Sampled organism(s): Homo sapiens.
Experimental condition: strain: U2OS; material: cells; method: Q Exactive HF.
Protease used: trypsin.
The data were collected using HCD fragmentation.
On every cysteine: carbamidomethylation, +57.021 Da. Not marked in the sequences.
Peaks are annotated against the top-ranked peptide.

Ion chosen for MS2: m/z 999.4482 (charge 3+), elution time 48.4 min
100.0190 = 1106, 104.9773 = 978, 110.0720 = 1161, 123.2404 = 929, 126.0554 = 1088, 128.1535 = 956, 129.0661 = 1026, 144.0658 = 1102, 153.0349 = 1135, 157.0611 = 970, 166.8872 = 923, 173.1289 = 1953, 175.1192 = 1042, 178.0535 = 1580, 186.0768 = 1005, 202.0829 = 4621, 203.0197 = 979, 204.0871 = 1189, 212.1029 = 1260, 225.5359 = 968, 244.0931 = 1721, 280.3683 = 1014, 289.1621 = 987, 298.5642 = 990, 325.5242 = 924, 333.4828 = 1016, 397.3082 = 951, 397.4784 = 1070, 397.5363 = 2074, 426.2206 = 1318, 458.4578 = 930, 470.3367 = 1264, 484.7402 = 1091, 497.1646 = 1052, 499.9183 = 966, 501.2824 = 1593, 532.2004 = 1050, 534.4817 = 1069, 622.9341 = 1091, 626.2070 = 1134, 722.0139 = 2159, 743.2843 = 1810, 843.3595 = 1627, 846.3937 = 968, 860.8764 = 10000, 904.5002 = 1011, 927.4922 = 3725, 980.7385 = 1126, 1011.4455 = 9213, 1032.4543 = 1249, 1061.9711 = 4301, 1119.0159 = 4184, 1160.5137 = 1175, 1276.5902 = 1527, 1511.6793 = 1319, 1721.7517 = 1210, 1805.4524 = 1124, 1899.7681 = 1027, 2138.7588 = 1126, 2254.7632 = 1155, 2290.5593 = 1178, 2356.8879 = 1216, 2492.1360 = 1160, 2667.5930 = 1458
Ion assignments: y14++ (860.88), y17++ (1011.45), b2+ (202.08), y18++ (1061.97), b7-NH3+ (743.28), y3+ (426.22), y8+ (1032.45), y9+ (1160.51), Imm-H (110.07), b5+ (532.20), y1+ (175.12), y2+ (289.16), y6+ (846.39)
Sequences that fit:
1) SNENSEVITPGFPPNHDQGEQYEHNR via the M+1 peak	0.85
2) another sequence or form	0.15
PTMs: none
Formula: C126H183N39O47
Theoretical neutral mass: 2994.3129 Da
Backbone bonds with an ion: 11 of 25
Protein match: Zinc transporter ZIP10 (SLC39A10, Q9ULF5)
Protein positions: 240-265
Residues the ladder does not order: S1-N2, E3-S5, E6-I8, P10-F12, P13-D17, G19-E20, Q21-E23